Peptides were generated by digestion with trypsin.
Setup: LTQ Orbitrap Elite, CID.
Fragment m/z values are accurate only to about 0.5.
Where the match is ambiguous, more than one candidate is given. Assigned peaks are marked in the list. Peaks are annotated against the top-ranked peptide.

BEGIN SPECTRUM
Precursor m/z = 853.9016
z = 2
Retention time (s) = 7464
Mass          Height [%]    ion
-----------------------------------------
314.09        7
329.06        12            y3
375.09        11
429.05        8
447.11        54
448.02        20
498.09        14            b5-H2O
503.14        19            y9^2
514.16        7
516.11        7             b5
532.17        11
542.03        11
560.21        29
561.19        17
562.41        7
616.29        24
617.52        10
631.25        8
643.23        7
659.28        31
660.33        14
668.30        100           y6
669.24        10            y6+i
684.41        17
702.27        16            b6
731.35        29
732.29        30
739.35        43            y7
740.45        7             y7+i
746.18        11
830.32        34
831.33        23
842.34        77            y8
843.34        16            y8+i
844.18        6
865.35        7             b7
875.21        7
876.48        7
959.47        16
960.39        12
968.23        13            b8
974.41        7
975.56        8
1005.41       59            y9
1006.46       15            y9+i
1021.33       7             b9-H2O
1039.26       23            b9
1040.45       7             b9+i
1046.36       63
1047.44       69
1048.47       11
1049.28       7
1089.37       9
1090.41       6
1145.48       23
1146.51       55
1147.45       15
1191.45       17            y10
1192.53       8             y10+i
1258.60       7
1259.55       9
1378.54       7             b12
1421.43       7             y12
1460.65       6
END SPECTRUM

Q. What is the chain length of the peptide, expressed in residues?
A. 15 residues long.

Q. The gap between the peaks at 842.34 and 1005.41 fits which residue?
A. The residue mass of tyrosine (Y) is 163.06, which matches the gap of 163.07.

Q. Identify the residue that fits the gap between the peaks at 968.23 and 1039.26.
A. The residue matching the gap of 71.03 is alanine (A), residue mass 71.04.

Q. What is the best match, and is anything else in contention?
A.
1. SVVDDWYCAPLEGPR | 99%

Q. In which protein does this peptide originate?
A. Dihydrofolate synthase/folylpolyglutamate synthase (folC, P08192), residues 347 to 361.